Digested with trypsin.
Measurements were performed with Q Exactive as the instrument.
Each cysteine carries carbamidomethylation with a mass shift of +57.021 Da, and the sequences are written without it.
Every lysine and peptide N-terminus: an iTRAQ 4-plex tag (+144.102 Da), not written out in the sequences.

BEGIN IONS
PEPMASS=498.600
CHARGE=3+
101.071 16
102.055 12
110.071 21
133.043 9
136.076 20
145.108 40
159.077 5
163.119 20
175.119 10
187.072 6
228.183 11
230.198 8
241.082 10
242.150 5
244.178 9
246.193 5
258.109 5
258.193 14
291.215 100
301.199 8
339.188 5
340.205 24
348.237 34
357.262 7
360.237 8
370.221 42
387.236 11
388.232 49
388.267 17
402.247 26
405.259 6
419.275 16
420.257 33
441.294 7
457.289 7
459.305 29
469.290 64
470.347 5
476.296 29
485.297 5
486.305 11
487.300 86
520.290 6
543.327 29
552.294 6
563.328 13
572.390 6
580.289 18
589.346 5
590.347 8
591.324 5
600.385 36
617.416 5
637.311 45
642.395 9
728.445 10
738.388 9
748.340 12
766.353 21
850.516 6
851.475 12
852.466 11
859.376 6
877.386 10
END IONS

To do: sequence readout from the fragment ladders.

Charge 3+ and m/z 498.600 put the neutral mass of the precursor at 1492.778 Da.

y series, C-terminal residue first, counted from water plus a proton (19.018):
y1 291.215: +272.197 = K(+144.10)
y2 420.257: +129.042 = E
y3 580.289: +160.032 = C(+57.02)
y4 637.311: +57.022 = G
y5 766.353: +129.042 = E
From the last y ion up to MH+: 727.43 = a gap, not read here

b-ion ladder, read starting at the N-terminus, from a single proton (1.007):
b1 244.178: +243.171 = V with the terminal +144.10
b2 301.199: +57.021 = G
b3 388.232: +87.033 = S
b4 487.300: +99.068 = V
b5 600.385: +113.085 = L/I
b6 728.445: +128.060 = Q

The matched sequence, VGSVLQEGCEK, has a theoretical mass of 1492.780 Da. Telling L from I takes more than these masses.

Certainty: 0.99
Assignments: y1 291.215, y2 420.257, y3 580.289, y4 637.311, y5 766.353, b1 244.178, b2 301.199, b3 388.232, b4 487.300, b5 600.385, b6 728.445, y2-H2O 402.247, y5-H2O 748.340, y6-NH3 877.386, b3-H2O 370.221, b4-H2O 469.290, a3 360.237, a4 459.305, a5 572.390, int EG-CO 159.077, int EG 187.072, int LQ 242.150, int QE 258.109, imm(Q) 101.071, imm(E) 102.055, imm(C(cam)) 133.043, tag ion 145.108